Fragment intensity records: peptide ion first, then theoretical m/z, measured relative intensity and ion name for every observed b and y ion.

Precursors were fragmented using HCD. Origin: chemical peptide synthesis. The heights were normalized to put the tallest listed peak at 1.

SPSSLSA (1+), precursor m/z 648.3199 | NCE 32
359.16,1.000 [b4]
185.09,0.961 [b2]
472.24,0.865 [b5]
272.12,0.750 [b3]
177.09,0.346 [y2]
559.27,0.289 [b6]
561.29,0.173 [y6]
290.17,0.058 [y3]

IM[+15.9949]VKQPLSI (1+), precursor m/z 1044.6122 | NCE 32
616.35,1.000 [b5]
261.13,0.670 [b2]
360.20,0.472 [b3]
429.27,0.242 [y4]
488.29,0.209 [b4]
685.42,0.165 [y6]
557.33,0.132 [y5]
784.49,0.088 [y7]
826.49,0.088 [b7]
219.13,0.077 [y2]
913.52,0.055 [b8]
931.53,0.044 [y8]
713.40,0.033 [b6]
332.22,0.022 [y3]

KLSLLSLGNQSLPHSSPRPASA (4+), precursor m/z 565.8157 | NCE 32
503.76,1.000 [y10^2]
642.42,0.560 [b6]
753.38,0.520 [y15^2]
1006.51,0.450 [y10]
603.81,0.410 [y12^2]
442.30,0.310 [b4]
772.39,0.280 [y8]
555.39,0.240 [b5]
455.23,0.230 [y9^2]
598.33,0.190 [y6]
724.87,0.190 [y14^2]
560.30,0.170 [y11^2]
667.84,0.170 [y13^2]
685.36,0.160 [y7]
812.52,0.120 [b8]
755.50,0.110 [b7]
909.45,0.080 [y9]
242.19,0.050 [b2]
321.71,0.050 [b6^2]
345.18,0.050 [y4]
809.92,0.050 [y16^2]
853.43,0.050 [y17^2]
329.22,0.040 [b3]
540.28,0.040 [y16^3]
926.57,0.040 [b9]
527.82,0.030 [b10^2]
177.09,0.020 [y2]
445.57,0.020 [y13^3]
463.79,0.020 [b9^2]
483.58,0.020 [y14^3]
1119.59,0.020 [y11]
1206.62,0.020 [y12]
406.77,0.010 [b8^2]

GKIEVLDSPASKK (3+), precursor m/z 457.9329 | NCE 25
530.33,1.000 [y5]
309.18,0.890 [y6^2]
265.67,0.880 [y5^2]
593.84,0.830 [y11^2]
527.32,0.800 [b5]
732.39,0.610 [y7]
755.43,0.560 [b7]
186.12,0.400 [b2]
617.36,0.380 [y6]
433.28,0.300 [y4]
537.30,0.240 [y10^2]
842.46,0.200 [b8]
640.40,0.190 [b6]
428.25,0.170 [b4]
472.77,0.160 [y9^2]
366.70,0.150 [y7^2]
423.24,0.140 [y8^2]
362.24,0.130 [y3]
299.21,0.120 [b3]
378.22,0.120 [b7^2]
845.47,0.120 [y8]
421.73,0.100 [b8^2]
944.54,0.070 [y9]
147.11,0.060 [y1]
320.71,0.050 [b6^2]
275.21,0.030 [y2]
470.26,0.020 [b9^2]
264.16,0.010 [b5^2]
1073.58,0.010 [y10]

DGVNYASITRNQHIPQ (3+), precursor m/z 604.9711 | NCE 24
244.13,1.000 [y2]
771.39,0.630 [y13^2]
632.84,0.350 [y11^2]
714.37,0.230 [y12^2]
272.12,0.190 [b3]
597.32,0.150 [y10^2]
173.06,0.080 [b2]
147.08,0.070 [y1]
386.17,0.060 [b4]
728.85,0.060 [b13^2]
785.39,0.050 [b14^2]
357.21,0.040 [y3]
549.23,0.040 [b5]
553.81,0.030 [y9^2]
820.93,0.030 [y14^2]
497.26,0.020 [y8^2]

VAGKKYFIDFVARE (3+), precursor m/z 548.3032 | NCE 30
736.36,1.000 [y6]
621.34,0.590 [y5]
772.42,0.500 [y13^2]
474.27,0.420 [y4]
736.90,0.420 [y12^2]
375.20,0.370 [y3]
171.11,0.270 [b2]
849.45,0.180 [y7]
511.79,0.170 [b9^2]
1159.58,0.150 [y9]
644.34,0.140 [y10^2]
996.51,0.130 [y8]
794.46,0.100 [b7]
585.32,0.080 [b10^2]
454.27,0.070 [b8^2]
708.39,0.070 [y11^2]
311.17,0.050 [y5^2]
907.54,0.050 [b8]
304.16,0.040 [y2]
397.73,0.040 [b7^2]
647.39,0.040 [b6]
484.32,0.030 [b5]
1022.57,0.030 [b9]
1287.67,0.030 [y10]
237.64,0.020 [y4^2]

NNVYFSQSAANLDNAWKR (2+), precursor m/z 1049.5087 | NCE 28
328.16,1.000 [b3]
229.09,0.710 [b2]
1245.63,0.390 [y11]
674.37,0.380 [y5]
1460.72,0.350 [y13]
491.22,0.320 [b4]
1087.56,0.300 [y9]
885.93,0.270 [y15^2]
1158.60,0.240 [y10]
1016.53,0.230 [y8]
175.12,0.200 [y1]
1607.79,0.170 [y14]
789.40,0.150 [y6]
638.29,0.140 [b5]
489.29,0.120 [y3]
1373.69,0.120 [y12]
902.48,0.110 [y7]
303.21,0.100 [y2]
804.40,0.100 [y14^2]
935.47,0.100 [y16^2]
730.87,0.070 [y13^2]
1770.86,0.070 [y15]
560.33,0.060 [y4]
940.42,0.060 [b8]
725.33,0.050 [b6]
853.38,0.040 [b7]
992.49,0.040 [y17^2]
1082.49,0.040 [b10]
1196.53,0.020 [b11]
1309.62,0.020 [b12]
1424.64,0.020 [b13]